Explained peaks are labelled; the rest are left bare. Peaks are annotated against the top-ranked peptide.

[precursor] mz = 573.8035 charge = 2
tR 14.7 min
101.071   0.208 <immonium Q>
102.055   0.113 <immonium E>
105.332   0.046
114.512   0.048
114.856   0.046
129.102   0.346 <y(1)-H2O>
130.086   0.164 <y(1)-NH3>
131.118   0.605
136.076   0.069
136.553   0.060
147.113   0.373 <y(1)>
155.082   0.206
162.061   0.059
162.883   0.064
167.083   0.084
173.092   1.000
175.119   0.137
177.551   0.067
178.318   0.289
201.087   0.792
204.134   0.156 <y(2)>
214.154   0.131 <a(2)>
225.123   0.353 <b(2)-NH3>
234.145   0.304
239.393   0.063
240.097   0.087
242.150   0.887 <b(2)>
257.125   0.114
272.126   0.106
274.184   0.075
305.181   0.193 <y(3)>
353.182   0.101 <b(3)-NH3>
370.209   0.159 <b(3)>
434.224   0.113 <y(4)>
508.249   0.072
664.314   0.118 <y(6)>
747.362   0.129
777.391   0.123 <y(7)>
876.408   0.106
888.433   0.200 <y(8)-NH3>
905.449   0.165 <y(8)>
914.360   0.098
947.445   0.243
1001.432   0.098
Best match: IQQLTEETGK [very high, 99%]
PTMs: none
Monoisotopic mass: 1145.5928 Da
Explained intensity: 44%
Bond coverage: 7 of 9
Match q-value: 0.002
Measured neutral mass: 1145.592 Da
Order not fixed by the main ion series: I1-Q2, T5-E6

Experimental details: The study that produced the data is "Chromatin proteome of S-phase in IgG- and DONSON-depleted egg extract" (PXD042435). The biological material was derived from Xenopus laevis. Sample conditions: material: egg extract replicating chromatin; fraction: band 03. Cleaved with trypsin. Mass spectrometer: Orbitrap Fusion Lumos.